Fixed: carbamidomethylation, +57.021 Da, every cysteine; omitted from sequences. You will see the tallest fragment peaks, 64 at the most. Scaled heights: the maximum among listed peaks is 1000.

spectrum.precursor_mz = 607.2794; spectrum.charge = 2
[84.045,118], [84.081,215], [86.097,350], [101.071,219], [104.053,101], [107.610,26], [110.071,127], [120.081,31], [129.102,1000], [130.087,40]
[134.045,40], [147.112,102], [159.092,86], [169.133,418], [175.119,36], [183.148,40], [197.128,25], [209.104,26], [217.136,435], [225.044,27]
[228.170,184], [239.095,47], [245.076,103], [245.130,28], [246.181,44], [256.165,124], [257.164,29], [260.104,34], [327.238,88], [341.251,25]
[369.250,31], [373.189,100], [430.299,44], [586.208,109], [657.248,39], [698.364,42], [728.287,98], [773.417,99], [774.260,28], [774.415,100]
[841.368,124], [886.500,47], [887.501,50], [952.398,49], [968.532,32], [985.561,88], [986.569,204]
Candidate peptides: {"IMQLAAHGEED": "99%"}
Molecular formula: C50H80N14O19S
Theoretical neutral mass: 1212.5445 Da
Error: -0.2 ppm
Explained intensity: 40%
Bond coverage: 6 of 10
From protein: Sugar ABC transporter ATP-binding protein (NMQ05_16050, A0ACD4B5C2)
Matched peaks:
* 134.045 = y1
* 586.208 = y5
* 657.248 = y6
* 728.287 = y7
* 841.368 = y8
* 245.130 = b2
* 373.189 = b3
* 245.076 = y2-H2O
* 952.398 = y9-NH3
* 217.136 = a2
* 256.165 = internal-LAA
* 84.045 = immonium E-H2O
* 86.097 = immonium L/I
* 101.071 = immonium Q
* 104.053 = immonium M
* 110.071 = immonium H
Further peaks fit a co-eluting peptide: VKVLGNGDIAVK/2 at m/z 606.87, with y1 147.112, b2 228.170, y2 246.181, b3 327.238, y4 430.299, y8 773.417, y9 886.500, y10 985.561

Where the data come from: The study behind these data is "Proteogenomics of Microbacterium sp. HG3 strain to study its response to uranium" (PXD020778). The origin of the sample is Microbacterium sp. Recorded for this sample: strain: HG3. The protein sample was treated with trypsin for digestion. Data were collected on Q Exactive HF.